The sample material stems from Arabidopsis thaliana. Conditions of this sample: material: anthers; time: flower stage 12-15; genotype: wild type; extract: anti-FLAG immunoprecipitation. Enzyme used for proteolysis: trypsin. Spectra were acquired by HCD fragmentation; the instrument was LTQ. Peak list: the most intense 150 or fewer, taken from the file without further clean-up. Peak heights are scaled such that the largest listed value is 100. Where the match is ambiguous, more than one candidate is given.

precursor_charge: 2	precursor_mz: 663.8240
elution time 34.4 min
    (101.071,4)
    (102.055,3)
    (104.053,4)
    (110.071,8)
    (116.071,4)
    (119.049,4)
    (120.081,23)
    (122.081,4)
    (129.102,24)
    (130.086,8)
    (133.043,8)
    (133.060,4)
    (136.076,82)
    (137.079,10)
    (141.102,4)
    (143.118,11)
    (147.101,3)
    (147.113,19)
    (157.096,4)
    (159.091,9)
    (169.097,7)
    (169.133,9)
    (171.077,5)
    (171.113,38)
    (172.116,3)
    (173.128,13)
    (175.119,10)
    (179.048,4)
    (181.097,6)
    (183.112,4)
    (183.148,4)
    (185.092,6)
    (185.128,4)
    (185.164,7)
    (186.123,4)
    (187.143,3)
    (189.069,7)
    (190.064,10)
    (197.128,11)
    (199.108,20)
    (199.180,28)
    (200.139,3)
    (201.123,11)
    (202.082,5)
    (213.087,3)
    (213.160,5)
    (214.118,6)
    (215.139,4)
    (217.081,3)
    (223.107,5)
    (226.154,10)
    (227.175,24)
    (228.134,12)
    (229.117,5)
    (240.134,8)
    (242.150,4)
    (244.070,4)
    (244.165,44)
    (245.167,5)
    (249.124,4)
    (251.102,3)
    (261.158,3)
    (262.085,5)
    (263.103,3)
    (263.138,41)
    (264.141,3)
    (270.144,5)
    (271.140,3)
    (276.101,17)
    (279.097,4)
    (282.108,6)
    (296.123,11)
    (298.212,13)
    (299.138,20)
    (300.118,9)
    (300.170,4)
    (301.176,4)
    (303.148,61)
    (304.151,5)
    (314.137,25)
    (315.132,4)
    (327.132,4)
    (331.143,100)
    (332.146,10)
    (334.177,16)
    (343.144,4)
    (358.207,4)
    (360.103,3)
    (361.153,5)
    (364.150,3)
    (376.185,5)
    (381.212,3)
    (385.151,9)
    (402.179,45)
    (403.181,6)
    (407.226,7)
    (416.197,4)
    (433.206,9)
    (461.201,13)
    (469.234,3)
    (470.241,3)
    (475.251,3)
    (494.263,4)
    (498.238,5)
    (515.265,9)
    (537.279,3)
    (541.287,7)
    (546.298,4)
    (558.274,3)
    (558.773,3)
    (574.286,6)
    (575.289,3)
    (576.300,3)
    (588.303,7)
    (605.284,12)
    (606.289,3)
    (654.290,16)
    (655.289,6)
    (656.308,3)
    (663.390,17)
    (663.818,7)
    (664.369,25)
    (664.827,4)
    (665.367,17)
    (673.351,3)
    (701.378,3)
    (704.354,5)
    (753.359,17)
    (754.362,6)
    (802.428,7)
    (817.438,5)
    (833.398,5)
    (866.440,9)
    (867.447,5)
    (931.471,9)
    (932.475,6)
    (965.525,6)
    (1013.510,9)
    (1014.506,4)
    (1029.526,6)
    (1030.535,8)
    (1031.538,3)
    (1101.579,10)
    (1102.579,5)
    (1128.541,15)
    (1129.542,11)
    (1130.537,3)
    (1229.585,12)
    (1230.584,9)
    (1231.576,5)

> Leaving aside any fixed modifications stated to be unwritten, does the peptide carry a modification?
Yes, record carbamidomethylation on C7.

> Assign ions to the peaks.
120.081  F immonium
129.102  y1-H2O
130.086  y1-NH3
133.043  C(cam) immonium
136.076  Y immonium
137.079  Y immonium 13C
147.113  y1
171.113  a2
172.116  a2 13C
181.097  b2-H2O
199.108  b2
226.154  y2-H2O
244.165  y2
245.167  y2 13C
296.123  b3-H2O
314.137  b3
364.150  internal-TDF
376.185  internal-DFL
407.226  y3
433.206  a4
461.201  b4
475.251  internal-DFLV
494.263  y4
574.286  b5
575.289  b5 13C
654.290  y5
655.289  y5 13C
663.818  parent^2
673.351  b6
753.359  y6
754.362  y6 13C
866.440  y7
867.447  y7 13C
1013.510  y8
1014.506  y8 13C
1128.541  y9
1129.542  y9 13C
1130.537  y9 13C2
1229.585  y10
1230.584  y10 13C

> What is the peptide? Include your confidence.
PTDFLVC(+57.02)SYPK - 0.99